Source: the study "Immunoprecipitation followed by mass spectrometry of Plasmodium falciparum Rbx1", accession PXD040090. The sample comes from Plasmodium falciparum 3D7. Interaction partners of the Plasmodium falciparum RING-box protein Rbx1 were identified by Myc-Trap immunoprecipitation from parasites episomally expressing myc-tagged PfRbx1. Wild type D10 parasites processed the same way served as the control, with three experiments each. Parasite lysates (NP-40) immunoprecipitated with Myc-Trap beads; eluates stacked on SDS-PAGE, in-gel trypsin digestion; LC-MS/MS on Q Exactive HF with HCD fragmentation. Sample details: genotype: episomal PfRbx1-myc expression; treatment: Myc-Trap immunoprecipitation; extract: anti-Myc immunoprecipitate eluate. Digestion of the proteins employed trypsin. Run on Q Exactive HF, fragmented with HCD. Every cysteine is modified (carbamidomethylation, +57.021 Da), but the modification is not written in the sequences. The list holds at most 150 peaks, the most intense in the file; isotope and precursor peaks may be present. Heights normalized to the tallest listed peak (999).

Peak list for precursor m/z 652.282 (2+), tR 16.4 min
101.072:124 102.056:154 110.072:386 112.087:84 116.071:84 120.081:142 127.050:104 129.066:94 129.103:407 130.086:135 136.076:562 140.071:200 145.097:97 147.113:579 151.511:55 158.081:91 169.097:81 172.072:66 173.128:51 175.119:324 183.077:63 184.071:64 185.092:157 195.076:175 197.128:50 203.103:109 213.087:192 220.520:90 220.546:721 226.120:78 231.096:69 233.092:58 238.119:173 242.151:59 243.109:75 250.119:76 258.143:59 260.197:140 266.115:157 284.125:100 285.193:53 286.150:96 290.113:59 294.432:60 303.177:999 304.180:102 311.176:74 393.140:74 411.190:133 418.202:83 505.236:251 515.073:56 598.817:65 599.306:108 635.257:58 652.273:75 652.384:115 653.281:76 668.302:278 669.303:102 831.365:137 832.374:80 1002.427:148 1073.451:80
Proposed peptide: ETAGNYYSDQR, probability 99%
Modified residues: none
Elemental formula: C54H78N16O22
Calculated mass: 1302.5477 Da
Intensity explained: 42%
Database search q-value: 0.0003
Species: Plasmodium falciparum
Precursor neutral mass: 1302.549 Da
Fragment annotation: 101.072 Imm-Q, 102.056 a1, 112.087 Imm-R-NH3, 136.076 Imm-Y, 175.119 y1, 203.103 a2, 213.087 b2-H2O, 231.096 b2, 243.109 internal-AGN, 284.125 b3-H2O, 286.150 y2-NH3, 303.177 y2, 304.180 y2+i, 418.202 y3, 505.236 y4, 668.302 y5, 669.303 y5+i, 831.365 y6, 832.374 y6+i, 1002.427 y8, 1073.451 y9